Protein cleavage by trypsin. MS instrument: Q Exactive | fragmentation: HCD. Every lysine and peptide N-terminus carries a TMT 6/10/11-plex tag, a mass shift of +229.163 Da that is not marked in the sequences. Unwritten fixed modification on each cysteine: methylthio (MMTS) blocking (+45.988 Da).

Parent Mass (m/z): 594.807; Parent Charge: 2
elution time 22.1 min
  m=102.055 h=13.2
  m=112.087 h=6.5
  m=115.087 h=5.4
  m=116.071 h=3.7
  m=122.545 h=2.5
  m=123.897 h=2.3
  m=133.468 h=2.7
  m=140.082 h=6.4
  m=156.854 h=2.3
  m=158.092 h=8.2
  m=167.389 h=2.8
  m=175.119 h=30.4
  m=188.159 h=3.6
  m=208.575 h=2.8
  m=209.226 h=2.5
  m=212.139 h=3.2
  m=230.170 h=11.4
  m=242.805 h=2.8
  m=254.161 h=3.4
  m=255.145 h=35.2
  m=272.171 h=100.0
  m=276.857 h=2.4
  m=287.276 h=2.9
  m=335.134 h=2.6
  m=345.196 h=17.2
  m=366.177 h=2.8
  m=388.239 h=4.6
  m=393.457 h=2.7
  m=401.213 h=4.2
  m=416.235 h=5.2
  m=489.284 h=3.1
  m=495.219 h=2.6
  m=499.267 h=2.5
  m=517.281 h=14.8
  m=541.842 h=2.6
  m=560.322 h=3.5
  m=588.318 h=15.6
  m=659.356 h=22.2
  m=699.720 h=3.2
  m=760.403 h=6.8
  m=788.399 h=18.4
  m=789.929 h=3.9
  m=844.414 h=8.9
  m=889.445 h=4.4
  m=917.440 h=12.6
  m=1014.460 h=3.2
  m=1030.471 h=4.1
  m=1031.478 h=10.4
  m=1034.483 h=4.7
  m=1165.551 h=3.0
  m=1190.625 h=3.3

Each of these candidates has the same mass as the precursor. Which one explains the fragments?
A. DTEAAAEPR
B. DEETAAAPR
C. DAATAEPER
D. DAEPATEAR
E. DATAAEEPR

The answer is E.

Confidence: 99%
Ion assignments: 272.171 is y2; 255.145 is y2-NH3; 175.119 is y1; 659.356 is b5; 788.399 is b6; 345.196 is b1; 588.318 is b4; 517.281 is b3; 102.055 is immonium E; 917.440 is b7; 230.170 is tag ion; 844.414 is y8; 158.092 is y1-NH3; 760.403 is a6; 112.087 is immonium R-NH3; 416.235 is b2; 388.239 is a2; 889.445 is a7; 401.213 is y3; 560.322 is a4; 254.161 is y2-H2O; 489.284 is a3; 499.267 is b3-H2O